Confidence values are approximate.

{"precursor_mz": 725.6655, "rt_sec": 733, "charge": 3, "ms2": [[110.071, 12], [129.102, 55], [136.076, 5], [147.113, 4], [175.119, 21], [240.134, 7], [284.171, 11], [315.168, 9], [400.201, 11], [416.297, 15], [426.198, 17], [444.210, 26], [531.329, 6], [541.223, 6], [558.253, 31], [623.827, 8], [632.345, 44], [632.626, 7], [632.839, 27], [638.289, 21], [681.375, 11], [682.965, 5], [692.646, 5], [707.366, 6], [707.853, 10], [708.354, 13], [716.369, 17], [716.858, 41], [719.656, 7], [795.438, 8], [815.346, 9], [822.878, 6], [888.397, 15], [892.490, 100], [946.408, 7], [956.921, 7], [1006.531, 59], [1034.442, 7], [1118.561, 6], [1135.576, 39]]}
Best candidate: VYHMQEEVTRTDASEDHK
Reliability: 90%
Mods: none | Precursor error: +2.2 ppm | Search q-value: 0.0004 | Protein's organism: Cellulophaga lytica
Fragment assignments:
129.102 → y1-H2O
638.289 → y16+++
888.397 → y15++
110.071 → immonium H
400.201 → b3
284.171 → y2
956.921 → y16++
946.408 → b16++
719.656 → parent-H2O+++
822.878 → y14++
136.076 → immonium Y
692.646 → y17+++
147.113 → y1
Probably mixed in: GEKENPYTDLKR/2 at m/z 725.37, with y1 175.119, b3 315.168, y3 416.297, b4 444.210, y4 531.329, b5 558.253, y6 795.438, y7 892.490, y8 1006.531, b9 1034.442, y9 1135.576

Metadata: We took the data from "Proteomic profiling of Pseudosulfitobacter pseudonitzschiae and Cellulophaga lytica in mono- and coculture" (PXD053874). Organisms in this study: Cellulophaga lytica and Pseudosulfitobacter pseudonitzschiae. Recorded for this sample: material: cells from agar colonies; medium: RMAR agar (1.2% agar). Protease used: trypsin. Acquisition: HCD on Orbitrap Exploris 480.